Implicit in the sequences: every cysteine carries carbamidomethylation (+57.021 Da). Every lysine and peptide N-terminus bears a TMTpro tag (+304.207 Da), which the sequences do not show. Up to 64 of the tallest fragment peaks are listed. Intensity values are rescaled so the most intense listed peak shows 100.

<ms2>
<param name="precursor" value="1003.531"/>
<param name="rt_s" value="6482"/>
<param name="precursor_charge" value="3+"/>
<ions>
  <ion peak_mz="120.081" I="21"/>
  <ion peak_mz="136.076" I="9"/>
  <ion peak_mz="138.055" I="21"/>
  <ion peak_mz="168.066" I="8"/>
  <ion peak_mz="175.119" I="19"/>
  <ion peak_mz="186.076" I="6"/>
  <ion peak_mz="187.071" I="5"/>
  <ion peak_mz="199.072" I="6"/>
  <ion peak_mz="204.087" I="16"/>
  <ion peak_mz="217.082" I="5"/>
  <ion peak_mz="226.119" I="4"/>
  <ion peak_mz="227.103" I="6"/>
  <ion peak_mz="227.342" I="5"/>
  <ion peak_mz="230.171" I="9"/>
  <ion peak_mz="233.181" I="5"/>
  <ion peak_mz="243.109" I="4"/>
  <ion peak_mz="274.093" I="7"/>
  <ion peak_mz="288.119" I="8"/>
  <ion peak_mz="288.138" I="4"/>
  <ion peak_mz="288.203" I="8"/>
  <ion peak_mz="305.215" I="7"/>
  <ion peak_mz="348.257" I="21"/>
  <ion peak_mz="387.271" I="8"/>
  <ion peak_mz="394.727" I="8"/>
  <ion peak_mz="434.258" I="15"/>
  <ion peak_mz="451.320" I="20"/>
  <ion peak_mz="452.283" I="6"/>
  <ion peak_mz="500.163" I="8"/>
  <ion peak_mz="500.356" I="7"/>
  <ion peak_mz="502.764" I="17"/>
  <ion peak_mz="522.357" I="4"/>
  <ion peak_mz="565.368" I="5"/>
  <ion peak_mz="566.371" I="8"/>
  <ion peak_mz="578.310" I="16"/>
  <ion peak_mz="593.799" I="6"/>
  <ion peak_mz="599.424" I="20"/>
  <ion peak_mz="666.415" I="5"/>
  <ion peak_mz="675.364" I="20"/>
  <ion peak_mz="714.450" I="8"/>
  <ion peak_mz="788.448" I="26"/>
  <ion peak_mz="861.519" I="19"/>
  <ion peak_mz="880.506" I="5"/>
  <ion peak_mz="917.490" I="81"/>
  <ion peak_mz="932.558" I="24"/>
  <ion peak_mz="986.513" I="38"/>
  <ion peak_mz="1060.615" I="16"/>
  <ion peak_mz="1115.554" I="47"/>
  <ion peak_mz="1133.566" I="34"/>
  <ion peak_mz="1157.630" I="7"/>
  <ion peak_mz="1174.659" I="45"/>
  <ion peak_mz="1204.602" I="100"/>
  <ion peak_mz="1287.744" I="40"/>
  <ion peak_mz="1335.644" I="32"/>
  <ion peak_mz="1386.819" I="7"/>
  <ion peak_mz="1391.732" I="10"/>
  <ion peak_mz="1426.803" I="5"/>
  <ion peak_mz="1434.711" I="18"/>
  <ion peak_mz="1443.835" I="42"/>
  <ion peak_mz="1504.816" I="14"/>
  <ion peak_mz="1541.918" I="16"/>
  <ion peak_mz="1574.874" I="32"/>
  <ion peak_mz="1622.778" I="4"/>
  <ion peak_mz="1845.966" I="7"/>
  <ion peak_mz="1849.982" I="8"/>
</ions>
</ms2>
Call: ESGPLESEAMVMGVLNQAFDVLVLR (prob. 99%)
Formula: C126[13C]7H219N31[15N]2O41S2; Explained intensity: 75%; Bond coverage: 22 of 24; Protein match: DIS3-like exonuclease 2 (Dis3l2, A0A0G2K6W6); Organism: Rattus norvegicus; Observed mass: 3007.571 Da; Order not fixed by the main ion series: S2-G3, S7-E8
What each peak is:
- b9, 1204.602
- b6, 917.490
- b8-H2O, 1115.554
- y10, 1174.659
- y13, 1443.835
- y11, 1287.744
- b7-H2O, 986.513
- b8, 1133.566
- y14, 1574.874
- b10, 1335.644
- b5, 788.448
- y8, 932.558
- imm F, 120.081
- y5, 599.424
- b4, 675.364
- y7, 861.519
- y1, 175.119
- b11, 1434.711
- y9, 1060.615
- b3, 578.310
- b1, 434.258
- y2, 288.203
- int SEA, 288.119
- y6, 714.450
- y3, 387.271
- y10-NH3, 1157.630
- y4, 500.356
- y12, 1386.819
- whole tag, 305.215
- int ES-H2O, 199.072
- y13-NH3, 1426.803
- int ES, 217.082
- int VMG, 288.138
- b13, 1622.778
- int NQ, 243.109

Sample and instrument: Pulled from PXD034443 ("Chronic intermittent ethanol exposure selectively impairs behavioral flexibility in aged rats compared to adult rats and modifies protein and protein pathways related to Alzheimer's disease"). The biological material was derived from Rattus norvegicus. Recorded for this sample: material: hippocampus; time: young adult (8 weeks old at start); tmt mix: ethanol gavage and water gavage rats; fraction: 10. enzyme=trypsin. Data were collected on Q Exactive HF.